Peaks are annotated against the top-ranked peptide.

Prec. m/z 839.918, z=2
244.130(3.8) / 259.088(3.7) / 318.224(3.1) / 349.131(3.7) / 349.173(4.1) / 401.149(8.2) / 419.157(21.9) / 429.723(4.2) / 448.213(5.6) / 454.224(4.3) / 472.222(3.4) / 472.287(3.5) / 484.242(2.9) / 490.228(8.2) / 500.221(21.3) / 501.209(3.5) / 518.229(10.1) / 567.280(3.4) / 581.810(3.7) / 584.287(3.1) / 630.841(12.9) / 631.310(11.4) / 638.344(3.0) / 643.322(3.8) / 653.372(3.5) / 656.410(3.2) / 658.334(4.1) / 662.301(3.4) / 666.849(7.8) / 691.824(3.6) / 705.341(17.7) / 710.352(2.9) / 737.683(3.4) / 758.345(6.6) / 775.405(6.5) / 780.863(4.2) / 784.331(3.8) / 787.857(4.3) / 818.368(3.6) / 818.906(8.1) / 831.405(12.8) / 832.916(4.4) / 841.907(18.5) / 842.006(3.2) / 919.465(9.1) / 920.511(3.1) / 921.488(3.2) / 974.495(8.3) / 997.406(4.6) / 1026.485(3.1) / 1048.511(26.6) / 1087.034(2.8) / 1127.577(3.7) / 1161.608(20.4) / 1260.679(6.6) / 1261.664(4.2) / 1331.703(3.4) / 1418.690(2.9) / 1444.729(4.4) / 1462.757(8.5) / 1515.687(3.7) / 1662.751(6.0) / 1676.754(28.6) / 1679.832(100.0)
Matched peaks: y2-H2O = 244.130, y3 = 349.173, b4-H2O = 401.149, b4 = 419.157, b5-H2O = 500.221, b5 = 518.229, y10^2 = 630.841, b6 = 631.310, y6 = 705.341, b13-NH3^2 = 758.345, y13^2 = 775.405, precursor-NH3^2 = 831.405, y7 = 919.465, b8 = 974.495, y8 = 1048.511, y9 = 1161.608, y10 = 1260.679, y11 = 1331.703, y12-H2O = 1444.729, y12 = 1462.757, b13-NH3 = 1515.687
Top candidate: ESMAVLEK(hib)QDISDK
Match confidence: very likely
Theoretical neutral mass: 1677.8131 Da
Backbone bonds with an ion: 9 of 13
From protein: Calcium-binding protein 39 (Cab39, Q06138)
Location: 21-34
Taxon: Mus musculus
Residues whose order the peaks leave open: Q9-I11, S12-K14

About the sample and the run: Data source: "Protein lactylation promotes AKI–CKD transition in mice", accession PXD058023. This sample is of Mus musculus origin. Recorded for this sample: material: kidney. For digestion, trypsin was used. Spectrometer: timsTOF Pro. Multiply charged fragments may be listed at their singly charged m/z, since the data were charge-deconvoluted.